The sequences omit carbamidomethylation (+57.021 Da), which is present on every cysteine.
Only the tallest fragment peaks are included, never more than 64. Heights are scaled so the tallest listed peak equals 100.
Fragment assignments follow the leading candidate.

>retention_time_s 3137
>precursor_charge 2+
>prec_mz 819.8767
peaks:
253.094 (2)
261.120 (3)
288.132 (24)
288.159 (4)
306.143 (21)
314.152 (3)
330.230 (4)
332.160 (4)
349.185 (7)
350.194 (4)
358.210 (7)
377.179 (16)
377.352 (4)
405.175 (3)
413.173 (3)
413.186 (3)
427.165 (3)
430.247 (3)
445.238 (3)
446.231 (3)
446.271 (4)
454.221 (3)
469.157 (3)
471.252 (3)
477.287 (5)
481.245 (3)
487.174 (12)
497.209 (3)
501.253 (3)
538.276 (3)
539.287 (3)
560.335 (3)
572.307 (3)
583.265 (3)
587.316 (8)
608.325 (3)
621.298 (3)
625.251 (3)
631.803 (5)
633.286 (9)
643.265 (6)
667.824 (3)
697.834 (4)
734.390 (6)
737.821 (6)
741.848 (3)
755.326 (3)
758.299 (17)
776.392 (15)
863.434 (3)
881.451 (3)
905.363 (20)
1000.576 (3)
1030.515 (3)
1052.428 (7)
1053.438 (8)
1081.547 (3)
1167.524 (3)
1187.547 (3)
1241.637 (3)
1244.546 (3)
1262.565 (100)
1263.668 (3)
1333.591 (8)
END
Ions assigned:
internal HD	253.09
b3-H2O	288.13
b3	306.14
a4	349.19
internal PLF	358.21
b4	377.18
y4	487.17
y10++	583.27
b6	587.32
y6-H2O	625.25
y6	643.27
b7	734.39
y7	758.30
b8-H2O	863.43
b8	881.45
y8	905.36
y9	1052.43
y9 iso1	1053.44
y11-H2O	1244.55
y11	1262.57
y12	1333.59
Peptide: ASFAPLFFDGVSHDE - 99%
Modified residues: none; Molecular formula: C76H103N17O24; Error: +1.6 ppm; Explained intensity: 64%; Bond coverage: 8 of 14; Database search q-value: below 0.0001; Protein: 6-phosphogluconolactonase (pgl, Q9A6N1); Position in protein: 100-114; Species: Caulobacter vibrioides; Peptide ends: one end was not made by the enzyme; Order not shown by the fragments: A1-F3, G10-V11, S12-E15

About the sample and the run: Species of origin: Caulobacter vibrioides NA1000. Recorded for this sample: strain: NA1000; medium: PYE. Proteolysis: trypsin. MS used: timsTOF Pro.